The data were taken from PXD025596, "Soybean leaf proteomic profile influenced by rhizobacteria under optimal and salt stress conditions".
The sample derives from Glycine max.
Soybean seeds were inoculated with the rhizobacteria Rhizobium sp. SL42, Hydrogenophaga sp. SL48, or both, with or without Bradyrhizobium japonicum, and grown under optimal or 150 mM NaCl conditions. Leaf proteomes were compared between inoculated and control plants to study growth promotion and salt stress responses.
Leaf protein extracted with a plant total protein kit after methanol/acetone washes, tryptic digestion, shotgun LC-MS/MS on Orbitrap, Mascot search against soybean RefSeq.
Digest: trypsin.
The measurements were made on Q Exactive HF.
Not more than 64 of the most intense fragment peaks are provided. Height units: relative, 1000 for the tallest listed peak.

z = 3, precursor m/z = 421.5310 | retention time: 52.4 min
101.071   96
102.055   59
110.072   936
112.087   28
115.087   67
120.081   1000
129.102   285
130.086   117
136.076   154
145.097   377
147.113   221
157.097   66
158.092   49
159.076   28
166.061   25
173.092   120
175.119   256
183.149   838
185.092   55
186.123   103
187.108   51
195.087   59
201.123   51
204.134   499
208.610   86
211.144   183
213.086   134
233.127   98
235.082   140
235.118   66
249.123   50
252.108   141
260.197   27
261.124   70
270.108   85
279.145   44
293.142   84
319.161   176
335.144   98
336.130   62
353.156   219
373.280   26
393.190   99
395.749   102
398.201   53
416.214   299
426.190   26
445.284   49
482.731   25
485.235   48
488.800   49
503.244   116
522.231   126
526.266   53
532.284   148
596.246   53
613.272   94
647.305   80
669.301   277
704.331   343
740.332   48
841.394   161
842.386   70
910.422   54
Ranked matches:
#1 TNHPYFSPDGK (99%)
Elemental formula: C57H79N15O18; Precursor error: -1.2 ppm; Explained intensity: 56%; Backbone bonds with an ion: 7 of 10; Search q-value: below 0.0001; Protein match: Dipeptidylpeptidase IV N-terminal domain-containing protein (LOC100791865, I1KAD3); Residues: 614-624; Organism: Glycine max; Precursor neutral mass: 1261.571 Da; Stretches of unproven order: T1-H3, P4-Y5
Annotation: {"H immonium": 110.07, "F immonium": 120.08, "y1-H2O": 129.10, "y1-NH3": 130.09, "Y immonium": 136.08, "y1": 147.11, "internal SP-CO": 157.10, "internal SP": 185.09, "y2-H2O": 186.12, "y2-NH3": 187.11, "y2": 204.13, "y4^2": 208.61, "internal PD": 213.09, "internal PY-CO": 233.13, "internal HP": 235.12, "internal NH": 252.11, "internal PY": 261.12, "internal PDG": 270.11, "y3": 319.16, "b3-H2O": 335.14, "b3-NH3": 336.13, "b3": 353.16, "y4-H2O": 398.20, "y4": 416.21, "y5-H2O": 485.24, "y5": 503.24, "b5-NH3": 596.25, "b5": 613.27, "y8": 910.42}